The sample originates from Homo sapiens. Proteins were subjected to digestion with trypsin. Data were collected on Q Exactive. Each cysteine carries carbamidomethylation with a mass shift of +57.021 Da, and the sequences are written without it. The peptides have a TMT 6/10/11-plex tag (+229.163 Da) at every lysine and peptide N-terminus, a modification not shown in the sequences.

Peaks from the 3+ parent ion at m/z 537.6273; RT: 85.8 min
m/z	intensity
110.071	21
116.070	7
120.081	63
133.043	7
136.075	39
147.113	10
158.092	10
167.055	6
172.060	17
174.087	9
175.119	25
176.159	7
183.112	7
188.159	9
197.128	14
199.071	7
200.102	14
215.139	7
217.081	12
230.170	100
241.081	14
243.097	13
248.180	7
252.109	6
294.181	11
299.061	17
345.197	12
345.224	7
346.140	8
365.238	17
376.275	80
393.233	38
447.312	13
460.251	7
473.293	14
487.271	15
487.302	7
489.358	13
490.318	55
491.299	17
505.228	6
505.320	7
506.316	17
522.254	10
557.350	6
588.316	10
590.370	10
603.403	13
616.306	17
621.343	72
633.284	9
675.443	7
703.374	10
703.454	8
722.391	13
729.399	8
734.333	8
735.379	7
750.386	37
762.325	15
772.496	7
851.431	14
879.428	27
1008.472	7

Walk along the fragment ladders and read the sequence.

The precursor's neutral mass is 1609.860 Da, given m/z 537.6273 and charge 3+.

The y ions, taken from the C-terminus, build up from water plus a proton (19.018):
y1 376.275: +357.257 = K(+229.16)
y2 490.318: +114.043 = N
y3 603.403: +113.085 = L/I
From the final y ion to the full peptide (MH+): 1007.46 = a stretch of undetermined residues

Stepping through the b ions from the N-terminus, beginning from a proton (1.007):
b1 393.233: +392.226 = Y with the terminal +229.16
b2 506.316: +113.083 = L/I
b3 621.343: +115.027 = D
b4 750.386: +129.043 = tentatively E
b5 879.428: +129.042 = E
b6 1008.472: +129.044 = E
Difference between MH+ less water and the last b ion: 584.38 = a stretch of undetermined residues

The steps fix YLD<129.043>EELNK, where a mass stands for residues that they leave open. L = Leu or Ile.

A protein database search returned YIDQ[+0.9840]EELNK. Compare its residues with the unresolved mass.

129.043 = Q[+0.9840] (calculated 129.043)
Whole peptide: calculated 1609.860 Da, measured 1609.860.

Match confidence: 99%
Peaks accounted for:
mz,ion
376.275,y1
490.318,y2
603.403,y3
393.233,b1
506.316,b2
621.343,b3
750.386,b4
879.428,b5
1008.472,b6
473.293,y2-NH3
365.238,a1
722.391,a4
851.431,a5
136.075,imm Y
230.170,intact tag